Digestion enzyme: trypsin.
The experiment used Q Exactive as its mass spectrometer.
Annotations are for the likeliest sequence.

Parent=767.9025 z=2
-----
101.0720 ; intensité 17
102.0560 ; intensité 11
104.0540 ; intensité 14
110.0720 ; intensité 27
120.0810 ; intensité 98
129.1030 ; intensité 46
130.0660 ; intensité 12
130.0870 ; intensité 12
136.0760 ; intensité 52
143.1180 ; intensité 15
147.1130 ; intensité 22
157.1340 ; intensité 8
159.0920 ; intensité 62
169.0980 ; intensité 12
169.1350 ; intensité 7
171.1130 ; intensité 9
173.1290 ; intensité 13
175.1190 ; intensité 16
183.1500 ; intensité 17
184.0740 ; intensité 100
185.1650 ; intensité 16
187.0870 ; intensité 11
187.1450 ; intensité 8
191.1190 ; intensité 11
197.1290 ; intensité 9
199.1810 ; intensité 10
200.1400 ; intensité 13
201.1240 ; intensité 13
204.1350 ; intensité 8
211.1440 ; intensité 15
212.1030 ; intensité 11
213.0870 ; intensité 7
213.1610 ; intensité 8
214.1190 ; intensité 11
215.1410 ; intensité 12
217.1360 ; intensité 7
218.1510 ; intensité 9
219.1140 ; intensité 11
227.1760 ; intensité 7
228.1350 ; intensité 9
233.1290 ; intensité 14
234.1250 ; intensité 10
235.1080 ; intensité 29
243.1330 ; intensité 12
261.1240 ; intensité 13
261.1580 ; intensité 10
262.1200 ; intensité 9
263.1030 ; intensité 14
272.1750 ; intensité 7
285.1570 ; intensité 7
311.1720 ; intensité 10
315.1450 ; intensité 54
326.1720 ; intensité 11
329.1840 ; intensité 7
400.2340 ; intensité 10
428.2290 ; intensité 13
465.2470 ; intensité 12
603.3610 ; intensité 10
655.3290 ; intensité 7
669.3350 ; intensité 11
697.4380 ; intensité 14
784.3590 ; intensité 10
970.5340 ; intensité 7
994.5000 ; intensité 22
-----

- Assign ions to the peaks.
  147.1130: y1, 204.1350: y2, 261.1580: y3, 465.2470: y5, 669.3350: y7, 784.3590: y8, 994.5000: y10, 315.1450: b3, 428.2290: b4, 129.1030: y1-H2O, 130.0870: y1-NH3, 101.0720: a2, 400.2340: a4, 262.1200: GFG internal, 326.1720: PID internal, 120.0810: immonium F, 159.0920: immonium W

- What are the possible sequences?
  GAWIIPIDGFGFGGK, 0.99

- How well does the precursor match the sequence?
  The calculated m/z is 767.9063, so the error is -4.9 ppm.

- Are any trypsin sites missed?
  Count: 0.

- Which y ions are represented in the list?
  y1, y2, y3, y5, y7, y8 and y10.

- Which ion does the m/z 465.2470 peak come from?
  m/z 465.2470 is due to y5, that is, the last 5 residues (GFGGK), charge 1+.